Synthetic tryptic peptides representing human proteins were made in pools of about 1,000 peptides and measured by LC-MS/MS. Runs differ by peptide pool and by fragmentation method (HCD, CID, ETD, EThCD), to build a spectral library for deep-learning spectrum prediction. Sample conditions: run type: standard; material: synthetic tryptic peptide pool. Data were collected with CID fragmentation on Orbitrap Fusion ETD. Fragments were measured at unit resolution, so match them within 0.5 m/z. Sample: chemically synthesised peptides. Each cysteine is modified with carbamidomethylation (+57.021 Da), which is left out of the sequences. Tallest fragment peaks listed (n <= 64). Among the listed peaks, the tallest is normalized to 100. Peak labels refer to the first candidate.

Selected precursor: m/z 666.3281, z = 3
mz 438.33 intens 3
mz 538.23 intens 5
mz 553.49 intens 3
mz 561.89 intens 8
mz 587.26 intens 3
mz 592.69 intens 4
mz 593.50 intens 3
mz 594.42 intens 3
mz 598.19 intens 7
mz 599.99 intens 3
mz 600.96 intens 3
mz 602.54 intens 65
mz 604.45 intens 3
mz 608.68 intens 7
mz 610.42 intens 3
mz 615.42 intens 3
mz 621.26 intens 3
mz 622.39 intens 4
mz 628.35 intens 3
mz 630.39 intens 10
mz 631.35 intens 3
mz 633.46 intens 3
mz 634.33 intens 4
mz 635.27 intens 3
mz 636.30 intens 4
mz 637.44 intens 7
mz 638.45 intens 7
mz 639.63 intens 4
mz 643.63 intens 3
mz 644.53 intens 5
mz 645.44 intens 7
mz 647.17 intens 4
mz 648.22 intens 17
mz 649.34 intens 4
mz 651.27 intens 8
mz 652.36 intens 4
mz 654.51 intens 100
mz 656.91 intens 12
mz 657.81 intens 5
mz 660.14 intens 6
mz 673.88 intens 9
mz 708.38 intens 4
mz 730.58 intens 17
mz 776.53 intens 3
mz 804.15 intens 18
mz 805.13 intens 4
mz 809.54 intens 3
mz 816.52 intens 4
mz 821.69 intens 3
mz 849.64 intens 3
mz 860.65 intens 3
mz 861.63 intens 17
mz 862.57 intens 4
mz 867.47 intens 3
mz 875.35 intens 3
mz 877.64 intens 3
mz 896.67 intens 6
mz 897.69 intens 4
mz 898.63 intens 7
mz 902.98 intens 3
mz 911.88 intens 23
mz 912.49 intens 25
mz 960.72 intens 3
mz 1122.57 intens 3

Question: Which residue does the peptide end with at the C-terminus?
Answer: K, lysine.

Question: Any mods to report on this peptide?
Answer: The answer is no.

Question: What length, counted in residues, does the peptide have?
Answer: 18 residues.

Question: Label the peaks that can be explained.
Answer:
- 708.38: y6
- 1122.57: y10
- 561.89: y10++
- 630.39: y11++
- 673.88: y12++
- 861.63: y15++
- 911.88: y16++
- 651.27: b6
- 875.35: b8
- 602.54: y16-H2O+++
- 730.58: y13++ or b14++
- 804.15: y14++ or b15++
- 652.36: b6 iso1

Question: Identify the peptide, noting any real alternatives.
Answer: SSTDFLSHPFGIAVFEDK
Confidence: confident, 99%

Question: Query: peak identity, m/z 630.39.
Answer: That's y11++ at m/z 630.39, in other words the last 11 residues (HPFGIAVFEDK), charge 2+.

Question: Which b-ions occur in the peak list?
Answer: b6 and b8.